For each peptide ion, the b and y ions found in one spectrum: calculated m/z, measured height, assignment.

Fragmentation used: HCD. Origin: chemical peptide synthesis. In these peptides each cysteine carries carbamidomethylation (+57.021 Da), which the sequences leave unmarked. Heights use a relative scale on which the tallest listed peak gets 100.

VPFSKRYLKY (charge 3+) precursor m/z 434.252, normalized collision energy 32
<peaks>
    182.081;26 y1+
    197.128;7 b2+
    310.176;20 y2+
    435.763;3 y6++
    479.279;34 y7++
    552.814;97 y8++
    601.340;100 y9++
    742.425;7 y5+
    870.520;7 y6+
    957.552;47 y7+
    1104.620;23 y8+
</peaks>

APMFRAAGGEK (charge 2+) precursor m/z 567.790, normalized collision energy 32
<peaks>
    147.113;24 y1+
    169.097;11 b2+
    276.155;2 y2+
    300.138;2 b3+
    333.177;3 y3+
    390.198;7 y4+
    418.225;1 y8++
    461.235;3 y5+
    483.745;7 y9++
    494.737;3 b10++
    532.273;100 y6+
    603.307;4 b5+
    674.344;3 b6+
    688.374;4 y7+
    745.381;5 b7+
    802.403;4 b8+
    835.442;13 y8+
    859.424;9 b9+
    966.483;20 y9+
    988.467;27 b10+
    1063.535;4 y10+
</peaks>

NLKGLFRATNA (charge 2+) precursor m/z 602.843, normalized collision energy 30
<peaks>
    204.098;3 y2+
    228.134;15 b2+
    356.229;3 b3+
    413.251;6 b4+
    450.774;1 b8++
    489.280;63 y9++
    501.298;3 b9++
    526.335;3 b5+
    532.284;5 y5+
    545.822;10 y10++
    558.320;14 b10++
    673.403;2 b6+
    679.352;14 y6+
    792.436;10 y7+
    829.504;1 b7+
    849.458;100 y8+
    977.553;39 y9+
    1001.589;1 b9+
</peaks>

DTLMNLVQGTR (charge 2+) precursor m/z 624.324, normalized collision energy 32
<peaks>
    175.119;11 y1+
    217.082;26 b2+
    276.167;3 y2+
    330.166;28 b3+
    333.188;27 y3+
    459.745;2 y8++
    461.247;42 y4+
    560.315;63 y5+
    575.249;4 b5+
    673.399;36 y6+
    688.333;8 b6+
    787.442;100 y7+
    918.483;69 y8+
    1031.567;15 y9+
</peaks>

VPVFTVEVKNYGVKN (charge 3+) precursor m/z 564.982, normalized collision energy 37
<peaks>
    133.061;33 y1+
    197.128;100 b2+
    261.156;54 y2+
    296.197;7 b3+
    360.224;5 y3+
    411.727;5 y7++
    417.246;15 y4+
    443.265;3 b4+
    461.261;5 y8++
    525.783;4 y9++
    544.313;9 b5+
    575.317;10 y10++
    580.309;14 y5+
    625.841;10 y11++
    643.381;2 b6+
    694.352;19 y6+
    699.375;17 y12++
    748.909;6 y13++
    772.424;10 b7+
    797.435;2 y14++
    822.447;14 y7+
    871.492;1 b8+
    921.515;11 y8+
    1050.558;14 y9+
    1149.626;9 y10+
    1250.674;7 y11+
    1397.742;3 y12+
</peaks>